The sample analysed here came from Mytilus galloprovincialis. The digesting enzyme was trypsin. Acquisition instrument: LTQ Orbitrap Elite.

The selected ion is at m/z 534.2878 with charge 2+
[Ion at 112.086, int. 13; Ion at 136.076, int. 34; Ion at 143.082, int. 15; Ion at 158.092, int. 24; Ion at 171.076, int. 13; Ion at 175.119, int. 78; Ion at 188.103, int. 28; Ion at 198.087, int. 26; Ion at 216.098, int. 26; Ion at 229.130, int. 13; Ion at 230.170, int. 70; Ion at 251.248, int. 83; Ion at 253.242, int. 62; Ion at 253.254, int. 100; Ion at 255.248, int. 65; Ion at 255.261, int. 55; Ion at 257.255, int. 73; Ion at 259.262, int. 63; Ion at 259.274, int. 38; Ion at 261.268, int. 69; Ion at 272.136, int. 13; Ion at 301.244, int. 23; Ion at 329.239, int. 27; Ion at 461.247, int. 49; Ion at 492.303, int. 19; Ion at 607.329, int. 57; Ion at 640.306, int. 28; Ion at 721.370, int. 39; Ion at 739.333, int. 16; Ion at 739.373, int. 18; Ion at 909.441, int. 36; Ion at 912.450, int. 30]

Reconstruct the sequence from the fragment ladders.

The precursor at m/z 534.2878, charge 2+, has a neutral mass of 1066.561 Da.

y series from the C-terminal end, starting value H2O + H+ (19.018):
y1 175.119: +156.101 = R
y? 461.247: +286.128 = a stretch that the mass alone does not identify
y? 739.333: +278.086 = possibly D + Y, or M + M(+15.99) (order not shown)
MH+ exceeds the last y ion by 328.24, corresponding to V with the terminal +229.16

b series (read from the N-terminus; start 1.007, a proton):
b1 329.239: +328.232 = V with the terminal +229.16
b2 492.303: +163.064 = Y
b3 607.329: +115.026 = perhaps D
b4 721.370: +114.041 = N
End of the b ladder to MH+ - H2O: 328.19 = a stretch that the mass alone does not identify

Between the cleavages of b 721.370 and y 175.119, by the precursor mass: 172.09 = possibly A + T (order not shown)

So far the sequence reads [TMT6plex]-VY[115.026]N[172.09]R, with masses in place of the unread parts.

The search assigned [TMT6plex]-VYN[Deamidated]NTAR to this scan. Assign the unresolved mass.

The gap of 115.026 is N[Deamidated], calculated 115.027.
The gap of 172.09 is TA, calculated 172.085.
Calculated mass 1066.561 Da; observed 1066.561 Da.

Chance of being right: 99%
Peak assignments: 175.119 is y1 +R, 461.247 is y4 +NTA, 739.333 is y6 +YN[Deamidated], 329.239 is b1 +[TMT6plex]-V, 492.303 is b2 +Y, 607.329 is b3 +N[Deamidated], 721.370 is b4 +N, 158.092 is y1-NH3, 229.130 is y2-NH3, 301.244 is a1, 112.086 is immonium R-NH3, 136.076 is immonium Y, 230.170 is whole tag